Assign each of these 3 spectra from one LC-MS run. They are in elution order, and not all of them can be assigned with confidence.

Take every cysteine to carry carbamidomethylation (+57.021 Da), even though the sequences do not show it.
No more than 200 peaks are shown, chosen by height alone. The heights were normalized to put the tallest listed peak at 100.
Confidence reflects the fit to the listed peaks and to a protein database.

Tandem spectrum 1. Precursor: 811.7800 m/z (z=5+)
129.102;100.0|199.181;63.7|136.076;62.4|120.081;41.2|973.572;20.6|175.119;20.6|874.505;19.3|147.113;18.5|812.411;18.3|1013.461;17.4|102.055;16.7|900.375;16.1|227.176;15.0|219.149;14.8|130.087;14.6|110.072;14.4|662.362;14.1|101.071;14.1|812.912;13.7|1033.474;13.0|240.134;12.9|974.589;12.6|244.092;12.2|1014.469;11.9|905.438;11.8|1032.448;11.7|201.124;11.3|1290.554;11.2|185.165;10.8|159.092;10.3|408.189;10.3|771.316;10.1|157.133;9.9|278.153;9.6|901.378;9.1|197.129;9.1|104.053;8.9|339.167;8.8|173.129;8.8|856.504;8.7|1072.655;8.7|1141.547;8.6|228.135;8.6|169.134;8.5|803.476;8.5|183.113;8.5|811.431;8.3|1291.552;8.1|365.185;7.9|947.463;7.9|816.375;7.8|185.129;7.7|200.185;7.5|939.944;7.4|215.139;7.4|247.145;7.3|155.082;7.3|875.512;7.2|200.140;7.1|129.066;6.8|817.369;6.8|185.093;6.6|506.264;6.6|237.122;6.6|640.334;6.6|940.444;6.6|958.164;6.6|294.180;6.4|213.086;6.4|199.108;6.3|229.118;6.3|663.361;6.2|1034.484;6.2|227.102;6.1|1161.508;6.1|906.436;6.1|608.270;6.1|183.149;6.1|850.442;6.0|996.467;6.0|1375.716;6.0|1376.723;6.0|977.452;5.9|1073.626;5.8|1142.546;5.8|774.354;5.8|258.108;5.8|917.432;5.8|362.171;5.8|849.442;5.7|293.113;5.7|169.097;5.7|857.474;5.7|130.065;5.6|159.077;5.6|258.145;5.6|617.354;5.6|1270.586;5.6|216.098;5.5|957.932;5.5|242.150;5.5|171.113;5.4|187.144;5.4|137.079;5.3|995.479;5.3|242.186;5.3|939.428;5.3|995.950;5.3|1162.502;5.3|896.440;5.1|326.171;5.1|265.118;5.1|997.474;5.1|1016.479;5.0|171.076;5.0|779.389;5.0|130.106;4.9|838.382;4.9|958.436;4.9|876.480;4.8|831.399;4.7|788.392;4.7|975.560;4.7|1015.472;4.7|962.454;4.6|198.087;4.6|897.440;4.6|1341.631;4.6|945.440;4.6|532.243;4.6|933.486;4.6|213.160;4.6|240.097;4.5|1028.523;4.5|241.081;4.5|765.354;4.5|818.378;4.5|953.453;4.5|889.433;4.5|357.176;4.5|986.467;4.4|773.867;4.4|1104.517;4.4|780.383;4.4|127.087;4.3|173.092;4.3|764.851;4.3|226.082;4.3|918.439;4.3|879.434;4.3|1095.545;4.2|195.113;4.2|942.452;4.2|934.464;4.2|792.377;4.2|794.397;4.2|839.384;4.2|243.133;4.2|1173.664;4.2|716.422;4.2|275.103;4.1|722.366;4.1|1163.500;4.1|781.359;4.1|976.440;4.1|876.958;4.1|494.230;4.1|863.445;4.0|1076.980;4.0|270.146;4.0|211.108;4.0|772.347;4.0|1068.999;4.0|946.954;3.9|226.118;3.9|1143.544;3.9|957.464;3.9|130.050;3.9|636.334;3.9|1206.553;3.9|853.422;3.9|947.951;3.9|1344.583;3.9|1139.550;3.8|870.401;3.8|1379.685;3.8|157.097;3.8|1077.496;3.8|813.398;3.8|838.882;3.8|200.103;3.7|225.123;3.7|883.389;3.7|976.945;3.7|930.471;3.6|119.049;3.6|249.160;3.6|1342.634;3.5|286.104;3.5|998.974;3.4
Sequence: IIGGMWRDLTDEEKQ[+0.9840]EYLNEYEAEKIEYNESMK - about even / IIGGMWRDLTDEEKQEYLN[+0.9840]EYEAEKIEYNESMK - less likely / IIGGMWRDLTDEEKQEYLNEYEAEKIEYNESMK via the M+1 peak - less likely
Protein's organism: Homo sapiens
Ion assignments (top candidate): y1 = 147.113, y2 = 278.153, y3 = 365.185, y4 = 494.230, y5 = 608.270, y7 = 900.375, y8 = 1013.461, y9 = 1141.547, y10 = 1270.586, y11 = 1341.631, b2 = 227.176, b17 2+ = 1033.474, y1-H2O = 129.102, y1-NH3 = 130.087, a2 = 199.181, prec 4+ = 1014.469, int(IGG) = 228.135, int(LNE-H2O) = 339.167, int(LNE) = 357.176, Imm-E = 102.055, Imm-M = 104.053, Imm-Y = 136.076, Imm-W = 159.092, Imm-Y isotope = 137.079, a2 isotope = 200.185, y7 isotope = 901.378, y9 isotope = 1142.546, y9 2nd isotope = 1143.544, y11 isotope = 1342.634

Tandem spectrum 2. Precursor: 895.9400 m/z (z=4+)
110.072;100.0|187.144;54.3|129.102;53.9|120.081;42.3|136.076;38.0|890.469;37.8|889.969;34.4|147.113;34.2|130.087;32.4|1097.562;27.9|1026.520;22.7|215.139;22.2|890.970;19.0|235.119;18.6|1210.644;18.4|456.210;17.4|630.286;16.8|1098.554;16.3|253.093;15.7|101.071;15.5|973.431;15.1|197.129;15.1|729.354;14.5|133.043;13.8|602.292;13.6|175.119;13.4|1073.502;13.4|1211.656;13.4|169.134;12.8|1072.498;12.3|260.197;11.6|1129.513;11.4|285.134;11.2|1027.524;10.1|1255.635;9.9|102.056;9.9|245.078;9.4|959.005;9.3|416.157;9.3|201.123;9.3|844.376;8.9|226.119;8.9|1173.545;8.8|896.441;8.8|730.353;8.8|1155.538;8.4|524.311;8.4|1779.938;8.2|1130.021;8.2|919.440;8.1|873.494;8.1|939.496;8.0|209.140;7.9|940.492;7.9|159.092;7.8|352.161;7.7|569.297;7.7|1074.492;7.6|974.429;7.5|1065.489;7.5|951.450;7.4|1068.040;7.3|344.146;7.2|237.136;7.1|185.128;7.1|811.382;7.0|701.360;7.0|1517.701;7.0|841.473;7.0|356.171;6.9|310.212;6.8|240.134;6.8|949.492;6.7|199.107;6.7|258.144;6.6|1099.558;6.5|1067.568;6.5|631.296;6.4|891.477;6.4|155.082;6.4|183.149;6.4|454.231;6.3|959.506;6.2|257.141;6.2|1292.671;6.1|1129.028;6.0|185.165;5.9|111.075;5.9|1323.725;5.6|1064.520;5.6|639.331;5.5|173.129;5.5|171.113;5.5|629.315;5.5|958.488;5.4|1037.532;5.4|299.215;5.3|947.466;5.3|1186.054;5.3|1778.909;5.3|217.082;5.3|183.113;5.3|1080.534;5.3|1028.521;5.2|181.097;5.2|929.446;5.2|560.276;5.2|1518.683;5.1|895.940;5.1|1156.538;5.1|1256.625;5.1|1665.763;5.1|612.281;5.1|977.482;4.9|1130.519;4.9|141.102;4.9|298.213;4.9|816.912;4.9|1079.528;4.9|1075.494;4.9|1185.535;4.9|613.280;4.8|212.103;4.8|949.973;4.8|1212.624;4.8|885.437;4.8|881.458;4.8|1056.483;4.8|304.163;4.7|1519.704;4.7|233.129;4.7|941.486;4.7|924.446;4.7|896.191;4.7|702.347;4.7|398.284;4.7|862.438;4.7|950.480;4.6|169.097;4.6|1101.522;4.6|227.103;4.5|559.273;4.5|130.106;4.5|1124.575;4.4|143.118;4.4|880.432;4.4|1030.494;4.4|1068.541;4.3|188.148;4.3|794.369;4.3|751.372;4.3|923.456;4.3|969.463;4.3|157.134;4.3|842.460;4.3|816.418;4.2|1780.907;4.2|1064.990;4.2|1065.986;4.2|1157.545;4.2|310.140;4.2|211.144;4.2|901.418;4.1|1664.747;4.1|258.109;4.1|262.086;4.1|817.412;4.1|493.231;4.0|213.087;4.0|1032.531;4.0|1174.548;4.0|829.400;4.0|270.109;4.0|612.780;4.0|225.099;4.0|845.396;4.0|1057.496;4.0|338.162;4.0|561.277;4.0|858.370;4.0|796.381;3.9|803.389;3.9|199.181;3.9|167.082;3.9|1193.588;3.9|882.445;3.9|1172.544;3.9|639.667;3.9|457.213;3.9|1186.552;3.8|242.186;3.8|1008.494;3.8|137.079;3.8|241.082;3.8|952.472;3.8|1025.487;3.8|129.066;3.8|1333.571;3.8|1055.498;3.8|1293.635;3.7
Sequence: TLYDHVDEVTCLAFHPTEQILASGSRDYTLK via the M+1 peak - highly likely
Elemental formula: C158H243N41O52S | Protein's organism: Homo sapiens
Ion assignments: y1 = 147.113, y2 = 260.197, y4 = 524.311, y5 = 639.331, y8 = 939.496, y9 = 1026.520, y10 = 1097.562, y11 = 1210.644, y12 = 1323.725, y16 = 1778.909, y16 2+ = 889.969, y17 2+ = 958.488, y19 2+ = 1067.568, b2 = 215.139, b4 = 493.231, b5 = 630.286, b6 = 729.354, b7 = 844.376, b8 = 973.431, b9 = 1072.498, b10 = 1173.545, b11 = 1333.571, b13 = 1517.701, b14 = 1664.747, b15 2+ = 901.418, b18 2+ = 1064.990, b19 2+ = 1129.028, b20 2+ = 1185.535, y1-H2O = 129.102, y1-NH3 = 130.087, y2-H2O = 242.186, y9-H2O = 1008.494, y10-H2O = 1079.528, y10-NH3 = 1080.534, y16-NH3 2+ = 881.458, y17-H2O 2+ = 949.492, y17-NH3 2+ = 949.973, b2-H2O = 197.129, b5-H2O = 612.281, b6-H2O 2+ = 356.171, b10-H2O = 1155.538, a2 = 187.144, a5 = 602.292, a6 = 701.360, int(LA-CO) = 157.134, int(PT-CO) = 171.113, int(VT-CO) = 173.129, int(PT-H2O) = 181.097, int(VT-H2O) = 183.113, int(LA) = 185.128, int(PT) = 199.107, int(VT) = 201.123, int(HV-CO) = 209.140, int(DE-CO) = 217.082, int(DH-CO) = 225.099, int(HP) = 235.119, int(HV) = 237.136, int(DE) = 245.078, int(DH) = 253.093, int(FH-CO) = 257.141, int(EQ) = 258.109, int(TC) = 262.086, int(FH) = 285.134, int(ILA) = 298.213, int(VDE) = 344.146, int(DHV) = 352.161, int(YDH) = 416.157, int(PTEQ) = 456.210, int(PTEQI) = 569.297, Imm-Q = 101.071, Imm-E = 102.056, Imm-H = 110.072, Imm-F = 120.081, Imm-C(cam) = 133.043, Imm-Y = 136.076, Imm-H isotope = 111.075, y1-H2O isotope = 130.106, Imm-Y isotope = 137.079, a2 isotope = 188.148, int(PTEQ) isotope = 457.213, b5-H2O isotope = 613.280, b6 isotope = 730.353, y16 2+ isotope = 890.469, y16 2+ 2nd isotope = 890.970, y16 2+ 3rd isotope = 891.477, y8 isotope = 940.492, y17-NH3 2+ isotope = 950.480, b8 isotope = 974.429, y9 isotope = 1027.524, y9 2nd isotope = 1028.521, b18 2+ isotope = 1065.489, b18 2+ 2nd isotope = 1065.986, b9 isotope = 1073.502, b10-H2O isotope = 1156.538, b10-H2O 2nd isotope = 1157.545, b10 isotope = 1174.548, y11 isotope = 1211.656, b14 isotope = 1665.763

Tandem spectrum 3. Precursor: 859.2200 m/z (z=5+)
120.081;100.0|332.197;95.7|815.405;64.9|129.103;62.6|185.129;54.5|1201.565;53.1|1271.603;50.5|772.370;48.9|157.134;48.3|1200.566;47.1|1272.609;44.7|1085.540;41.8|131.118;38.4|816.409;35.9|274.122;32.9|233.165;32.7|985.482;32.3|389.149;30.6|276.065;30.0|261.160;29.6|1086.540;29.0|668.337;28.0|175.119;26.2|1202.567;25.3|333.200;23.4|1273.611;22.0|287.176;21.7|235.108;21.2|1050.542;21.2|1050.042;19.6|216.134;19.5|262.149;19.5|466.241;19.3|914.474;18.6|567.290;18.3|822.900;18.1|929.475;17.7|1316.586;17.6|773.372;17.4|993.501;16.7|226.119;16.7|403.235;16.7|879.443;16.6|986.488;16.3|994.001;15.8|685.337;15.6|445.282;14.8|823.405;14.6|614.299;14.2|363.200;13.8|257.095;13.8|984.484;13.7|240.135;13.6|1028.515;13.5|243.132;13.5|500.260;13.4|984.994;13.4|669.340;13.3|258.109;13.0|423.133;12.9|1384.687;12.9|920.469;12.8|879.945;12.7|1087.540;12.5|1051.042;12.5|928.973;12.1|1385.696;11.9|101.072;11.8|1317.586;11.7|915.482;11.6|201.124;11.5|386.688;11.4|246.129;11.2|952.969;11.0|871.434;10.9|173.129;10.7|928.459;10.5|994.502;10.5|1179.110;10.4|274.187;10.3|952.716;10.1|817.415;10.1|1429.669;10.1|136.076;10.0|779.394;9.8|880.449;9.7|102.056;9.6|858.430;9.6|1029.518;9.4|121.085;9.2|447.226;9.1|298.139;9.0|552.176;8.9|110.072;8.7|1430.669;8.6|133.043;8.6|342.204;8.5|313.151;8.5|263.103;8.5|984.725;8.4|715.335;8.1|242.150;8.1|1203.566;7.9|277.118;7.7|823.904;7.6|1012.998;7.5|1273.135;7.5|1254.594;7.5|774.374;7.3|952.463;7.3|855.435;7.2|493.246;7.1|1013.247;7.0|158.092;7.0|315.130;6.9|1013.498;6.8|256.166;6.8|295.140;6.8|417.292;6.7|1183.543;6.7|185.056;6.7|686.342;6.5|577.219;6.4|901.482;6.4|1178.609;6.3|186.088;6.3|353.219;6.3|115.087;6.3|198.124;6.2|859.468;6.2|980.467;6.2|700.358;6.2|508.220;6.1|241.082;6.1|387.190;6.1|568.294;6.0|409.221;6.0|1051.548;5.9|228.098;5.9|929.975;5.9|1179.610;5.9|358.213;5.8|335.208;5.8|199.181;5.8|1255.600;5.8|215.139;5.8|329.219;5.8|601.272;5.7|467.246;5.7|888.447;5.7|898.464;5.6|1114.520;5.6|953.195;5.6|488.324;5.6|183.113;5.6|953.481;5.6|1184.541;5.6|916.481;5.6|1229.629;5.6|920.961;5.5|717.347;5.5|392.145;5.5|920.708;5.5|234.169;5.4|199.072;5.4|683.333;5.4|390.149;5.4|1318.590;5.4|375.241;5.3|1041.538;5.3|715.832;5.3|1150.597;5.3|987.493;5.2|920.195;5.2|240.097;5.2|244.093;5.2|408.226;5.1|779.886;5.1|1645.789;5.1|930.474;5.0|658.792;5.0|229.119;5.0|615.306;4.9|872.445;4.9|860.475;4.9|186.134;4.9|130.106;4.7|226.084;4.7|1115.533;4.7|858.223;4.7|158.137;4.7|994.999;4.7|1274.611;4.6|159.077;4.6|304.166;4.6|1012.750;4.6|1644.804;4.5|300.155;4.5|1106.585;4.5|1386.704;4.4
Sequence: ICDFENASKPQSIQESTGSIIEVLSKIDSEGGVSANHTSR via the M+1 peak - less likely / ICDFEN[+0.9840]ASKPQSIQESTGSIIEVLSKIDSEGGVSANHTSR - less likely / ICDFENASKPQSIQ[+0.9840]ESTGSIIEVLSKIDSEGGVSANHTSR - less likely / ICDFENASKPQ[+0.9840]SIQESTGSIIEVLSKIDSEGGVSANHTSR - less likely
Protein's organism: Homo sapiens
Ion assignments (top candidate): y1 = 175.119, y2 = 262.149, y3 = 363.200, y4 = 500.260, y5 = 614.299, y6 = 685.337, y6 3+ = 229.119, y7 = 772.370, y7 2+ = 386.688, y8 = 871.434, y9 = 928.459, y10 = 985.482, y10 2+ = 493.246, y11 = 1114.520, y12 = 1201.565, y13 = 1316.586, y13 2+ = 658.792, y14 = 1429.669, y14 2+ = 715.335, y15 2+ = 779.394, y16 = 1644.804, y16 2+ = 822.900, y17 2+ = 879.443, y18 2+ = 928.973, y19 2+ = 993.501, y20 2+ = 1050.042, y20 3+ = 700.358, y21 2+ = 1106.585, y23 2+ = 1178.609, b2 = 274.122, b3 = 389.149, y1-NH3 = 158.092, y12-H2O = 1183.543, y18-NH3 2+ = 920.469, y19-H2O 2+ = 984.484, y20-NH3 2+ = 1041.538, a2 = 246.129, int(EGG-H2O) = 226.084, int(EGG) = 244.093, int(PQS-H2O) = 295.140, int(PQS) = 313.151, int(ENA) = 315.130, int(LSK) = 329.219, int(IEV) = 342.204, int(DFE) = 392.145, int(CDF) = 423.133, int(CDFE) = 552.176, int(PQSIQE) = 683.333, Imm-Q = 101.072, Imm-E = 102.056, Imm-H = 110.072, Imm-F = 120.081, Imm-C(cam) = 133.043, Imm-F isotope = 121.085, y7 2+ isotope = 387.190, b3 isotope = 390.149, y5 isotope = 615.306, y6 isotope = 686.342, y14 2+ isotope = 715.832, y7 isotope = 773.372, y7 2nd isotope = 774.374, y16 2+ isotope = 823.405, y16 2+ 2nd isotope = 823.904, y17 2+ isotope = 879.945, y17 2+ 2nd isotope = 880.449, y18 2+ isotope = 929.475, y18 2+ 2nd isotope = 929.975, y18 2+ 3rd isotope = 930.474, y19-H2O 2+ isotope = 984.994, y10 isotope = 986.488, y10 2nd isotope = 987.493, y19 2+ isotope = 994.001, y19 2+ 2nd isotope = 994.502, y19 2+ 3rd isotope = 994.999, y20 2+ isotope = 1050.542, y20 2+ 2nd isotope = 1051.042, y20 2+ 3rd isotope = 1051.548, y11 isotope = 1115.533, y23 2+ isotope = 1179.110, y23 2+ 2nd isotope = 1179.610, y12-H2O isotope = 1184.541, y12 isotope = 1202.567, y12 2nd isotope = 1203.566, y13 isotope = 1317.586, y13 2nd isotope = 1318.590, y14 isotope = 1430.669

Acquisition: This sample is of Homo sapiens origin. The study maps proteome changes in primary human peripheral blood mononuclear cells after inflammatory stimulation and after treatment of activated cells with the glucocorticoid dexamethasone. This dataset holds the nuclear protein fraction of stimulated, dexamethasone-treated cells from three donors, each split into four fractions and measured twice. The sample: material: peripheral blood mononuclear cells; treatment: inflammatory stimulation plus dexamethasone; extract: nuclear proteins; method: Q Exactive LC-MS/MS. The protein sample was treated with trypsin for digestion. The fragments were produced by HCD.